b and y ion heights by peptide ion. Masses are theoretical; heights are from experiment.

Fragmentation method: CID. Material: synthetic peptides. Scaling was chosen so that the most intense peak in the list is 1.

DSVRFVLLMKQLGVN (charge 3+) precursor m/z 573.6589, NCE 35
[232.129,0.01] "y2"
[289.151,0.06] "y3"
[302.135,0.01] "b3"
[303.156,0.01] "b5++"
[329.698,0.01] "y6++"
[352.690,0.02] "b6++"
[395.218,0.04] "y7++"
[402.235,0.01] "y4"
[409.232,0.06] "b7++"
[451.760,0.10] "y8++"
[458.236,0.01] "b4"
[465.774,0.09] "b8++"
[508.302,0.06] "y9++"
[530.293,0.07] "y5"
[531.294,0.14] "b9++"
[595.342,0.01] "b10++"
[605.304,0.01] "b5"
[631.370,0.01] "y11++"
[658.388,0.12] "y6"
[659.371,0.07] "b11++"
[704.373,0.05] "b6"
[709.421,0.01] "y12++"
[715.913,0.50] "b12++"
[744.424,0.16] "b13++"
[758.955,0.01] "y13++"
[789.429,0.08] "y7"
[793.958,1.00] "b14++"
[802.471,0.01] "y14++"
[817.457,0.09] "b7"
[902.513,0.03] "y8"
[930.541,0.09] "b8"
[1015.597,0.01] "y9"
[1061.581,0.20] "b9"
[1189.676,0.01] "b10"

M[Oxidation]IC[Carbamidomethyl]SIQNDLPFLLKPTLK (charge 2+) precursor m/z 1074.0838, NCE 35
[361.245,0.03] "y3"
[421.157,0.11] "b3"
[458.297,0.43] "y4"
[508.189,0.03] "b4"
[585.386,0.01] "y10++"
[586.392,0.31] "y5"
[621.273,0.03] "b5"
[642.900,0.01] "y11++"
[699.476,0.16] "y6"
[749.332,0.07] "b6"
[763.951,0.02] "y13++"
[812.560,0.13] "y7"
[820.493,0.02] "y14++"
[845.439,0.01] "b14++"
[863.375,0.04] "b7"
[893.965,0.01] "b15++"
[944.024,0.45] "y16++"
[944.489,0.45] "b16++"
[959.629,0.04] "y8"
[978.402,0.25] "b8"
[1001.031,0.06] "b17++"
[1056.682,1.00] "y9"
[1091.486,0.11] "b9"
[1169.766,0.58] "y10"
[1188.539,0.02] "b10"
[1284.793,0.18] "y11"
[1335.607,0.05] "b11"
[1398.836,0.31] "y12"
[1448.691,0.11] "b12"
[1526.894,0.32] "y13"
[1561.775,0.20] "b13"
[1639.978,0.07] "y14"
[1689.870,0.08] "b14"
[1727.010,0.10] "y15"
[1786.923,0.01] "b15"
[1887.041,0.04] "y16"
[1887.971,0.04] "b16"

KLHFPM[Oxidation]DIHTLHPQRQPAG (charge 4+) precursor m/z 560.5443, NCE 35
[176.109,0.01] "b4+++"
[190.126,0.01] "b3++"
[242.186,0.03] "b2"
[244.129,0.04] "y3"
[257.472,0.02] "b6+++"
[295.814,0.01] "b7+++"
[297.491,0.01] "y8+++"
[312.187,0.01] "b5++"
[333.509,0.01] "b8+++"
[335.186,0.01] "y9+++"
[368.868,0.05] "y10+++"
[372.188,0.02] "y4"
[377.204,1.00] "y7++"
[379.195,0.05] "b9+++"
[379.245,0.05] "b3"
[385.705,0.01] "b6++"
[414.555,0.06] "y11+++"
[443.218,0.10] "b7++"
[445.733,0.05] "y8++"
[452.249,0.41] "y12+++"
[490.592,0.09] "y13+++"
[496.259,0.07] "b12+++"
[499.760,0.10] "b8++"
[502.275,0.11] "y9++"
[526.314,0.16] "b4"
[528.289,0.50] "y5"
[528.610,0.50] "b13+++"
[539.604,0.12] "y14+++"
[552.799,0.18] "y10++"
[568.289,0.02] "b9++"
[571.955,0.13] "y15+++"
[620.977,0.47] "y16+++"
[621.329,0.47] "y11++"
[623.330,0.03] "b15+++"
[623.366,0.03] "b5"
[656.347,0.07] "y6"
[666.664,0.76] "y17+++"
[675.355,0.07] "b11++"
[698.367,0.04] "b17+++"
[704.358,0.32] "y18+++"
[722.046,0.13] "b18+++"
[735.384,0.14] "y13++"
[743.885,0.49] "b12++"
[753.400,0.22] "y7"
[770.402,0.01] "b6"
[792.411,0.01] "b13++"
[808.902,0.02] "y14++"
[856.440,0.01] "b14++"
[857.428,0.18] "y15++"
[885.429,0.12] "b7"
[890.459,0.03] "y8"
[930.962,0.09] "y16++"
[934.491,0.02] "b15++"
[998.513,0.01] "b8"
[998.520,0.01] "b16++"
[999.492,0.01] "y17++"
[1003.543,0.01] "y9"
[1082.565,0.01] "b18++"
[1104.591,0.01] "y10"
[1236.619,0.01] "b10"
[1241.650,0.01] "y11"
[1349.703,0.01] "b11"
[1354.734,0.01] "y12"

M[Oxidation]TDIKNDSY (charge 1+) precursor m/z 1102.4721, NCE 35
[364.117,0.19] "b3"
[384.140,0.01] "y3"
[477.201,0.35] "b4"
[498.183,0.03] "y4"
[605.296,0.11] "b5"
[626.278,0.79] "y5"
[719.339,0.21] "b6"
[739.362,0.96] "y6"
[834.366,1.00] "b7"
[854.389,0.28] "y7"
[921.398,0.45] "b8"
[955.437,0.04] "y8"

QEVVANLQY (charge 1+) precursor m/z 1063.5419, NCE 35
[310.140,0.04] "y2"
[357.177,0.04] "b3"
[423.224,0.04] "y3"
[456.245,0.04] "b4"
[527.282,0.05] "b5"
[537.267,0.05] "y4"
[608.304,0.20] "y5"
[641.325,0.09] "b6"
[707.372,0.16] "y6"
[754.409,0.24] "b7"
[806.441,0.09] "y7"
[882.468,1.00] "b8"